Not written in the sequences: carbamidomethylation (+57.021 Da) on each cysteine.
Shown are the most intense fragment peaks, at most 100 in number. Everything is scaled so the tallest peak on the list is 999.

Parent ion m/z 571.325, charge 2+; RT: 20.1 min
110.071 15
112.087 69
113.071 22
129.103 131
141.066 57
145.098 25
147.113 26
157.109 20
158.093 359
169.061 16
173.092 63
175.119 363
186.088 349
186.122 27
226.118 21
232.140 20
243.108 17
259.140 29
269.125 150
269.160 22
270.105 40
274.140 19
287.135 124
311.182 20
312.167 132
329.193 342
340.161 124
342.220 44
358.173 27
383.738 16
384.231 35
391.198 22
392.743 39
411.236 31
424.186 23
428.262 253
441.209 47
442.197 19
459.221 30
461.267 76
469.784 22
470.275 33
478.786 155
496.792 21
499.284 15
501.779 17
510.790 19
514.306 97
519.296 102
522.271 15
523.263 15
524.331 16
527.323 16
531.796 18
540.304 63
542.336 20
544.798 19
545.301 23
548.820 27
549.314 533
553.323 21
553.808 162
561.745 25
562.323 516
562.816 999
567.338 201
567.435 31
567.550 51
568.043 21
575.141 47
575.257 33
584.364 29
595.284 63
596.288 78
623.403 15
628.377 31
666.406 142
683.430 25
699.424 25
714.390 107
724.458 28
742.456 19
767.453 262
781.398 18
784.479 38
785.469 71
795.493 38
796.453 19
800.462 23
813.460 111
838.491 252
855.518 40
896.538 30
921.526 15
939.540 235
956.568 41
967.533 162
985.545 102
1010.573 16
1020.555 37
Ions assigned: 112.09 imm(R-NH3), 145.10 int. AT-CO, 157.11 y1-H2O, 158.09 a2, 169.06 b2-NH3, 173.09 int. AT, 175.12 y1, 186.09 b2, 232.14 y2, 259.14 a3, 269.13 b3-H2O, 274.14 int. TAT, 287.14 b3, 311.18 y3-H2O, 312.17 y3-NH3, 329.19 y3, 340.16 b4-H2O, 342.22 y6²⁺, 358.17 b4, 383.74 y7-H2O²⁺, 384.23 y7-NH3²⁺, 392.74 y7²⁺, 411.24 y4-NH3, 428.26 y4, 441.21 b5-H2O, 442.20 b5-NH3, 459.22 b5, 469.78 y9-H2O²⁺, 470.28 y9-NH3²⁺, 478.79 y9²⁺, 514.31 y10²⁺, 562.32 precursor-H2O²⁺, 562.82 precursor-NH3²⁺, 567.34 y5-NH3, 584.36 y5, 666.41 y6-NH3, 683.43 y6, 714.39 b7, 767.45 y7-NH3, 784.48 y7, 785.47 a8, 813.46 b8, 838.49 y8-NH3, 855.52 y8, 939.54 y9-NH3, 956.57 y9, 967.53 b10, 1010.57 y10-NH3
Likeliest peptide: NATATVRVPGR
Match confidence: 99%
Calculated mass: 1140.6364 Da | Observed mass: 1140.635 Da | Order not fixed by the main ion series: none

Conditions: Sample details: run type: standard. Note that fragmentation was by HCD. The peptides are synthetic standards.